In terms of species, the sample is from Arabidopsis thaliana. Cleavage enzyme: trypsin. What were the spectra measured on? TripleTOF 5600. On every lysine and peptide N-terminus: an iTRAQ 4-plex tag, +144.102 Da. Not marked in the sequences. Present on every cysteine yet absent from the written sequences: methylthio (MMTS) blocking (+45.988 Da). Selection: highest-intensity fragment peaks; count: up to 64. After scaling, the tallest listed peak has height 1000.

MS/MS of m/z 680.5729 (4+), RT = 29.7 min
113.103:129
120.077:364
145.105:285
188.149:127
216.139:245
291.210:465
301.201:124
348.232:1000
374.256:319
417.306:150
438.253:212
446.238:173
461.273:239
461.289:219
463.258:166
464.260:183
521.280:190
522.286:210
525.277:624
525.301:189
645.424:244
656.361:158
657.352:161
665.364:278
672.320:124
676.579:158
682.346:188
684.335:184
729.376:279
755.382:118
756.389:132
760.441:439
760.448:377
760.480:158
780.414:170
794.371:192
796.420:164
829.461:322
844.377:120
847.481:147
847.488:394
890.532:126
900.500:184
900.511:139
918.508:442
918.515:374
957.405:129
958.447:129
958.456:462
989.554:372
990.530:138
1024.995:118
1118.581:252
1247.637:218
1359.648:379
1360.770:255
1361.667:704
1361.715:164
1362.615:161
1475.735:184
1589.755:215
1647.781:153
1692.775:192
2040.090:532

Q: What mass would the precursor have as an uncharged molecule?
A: The calculation (m/z − 1.00728) × 4 returns 2718.262 Da.

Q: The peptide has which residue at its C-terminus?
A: Residue: lysine (K).

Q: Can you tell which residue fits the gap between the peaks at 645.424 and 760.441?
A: The gap equals 115.017 and corresponds to aspartate (D), which has a residue mass of 115.027.

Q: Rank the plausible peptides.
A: KVEDSAAEEDIDGNGGDGFSM[Oxidation]K
Certainty: 98%
Alternatives: none in contention

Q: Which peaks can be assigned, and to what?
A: y1 = 291.210; y2-CH4SO = 374.256; b1 = 417.306; y2 = 438.253; y3 = 525.277; b3 = 645.424; y5 = 729.376; b4 = 760.441; b5-H2O = 829.461; b5 = 847.481; b6-H2O = 900.500; b6 = 918.515; y8 = 958.447; b7 = 989.554; b8 = 1118.581; b9 = 1247.637; b11 = 1475.735; b13 = 1647.781

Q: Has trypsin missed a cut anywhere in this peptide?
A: No cut occurred after K1, so the count is 1.

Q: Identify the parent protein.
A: Amino acid transporter transmembrane domain-containing protein (C24_LOCUS20807, A0A5S9Y0N9), residues 23 to 44 (not unique: other genes encoding it, 2).

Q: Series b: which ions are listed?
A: b1, b3, b4, b5, b6, b7, b8, b9, b11 and b13.

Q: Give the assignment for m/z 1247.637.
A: Ion: b9. m/z: 1247.637. Corresponds to the first 9 residues (KVEDSAAEE), charge 1+.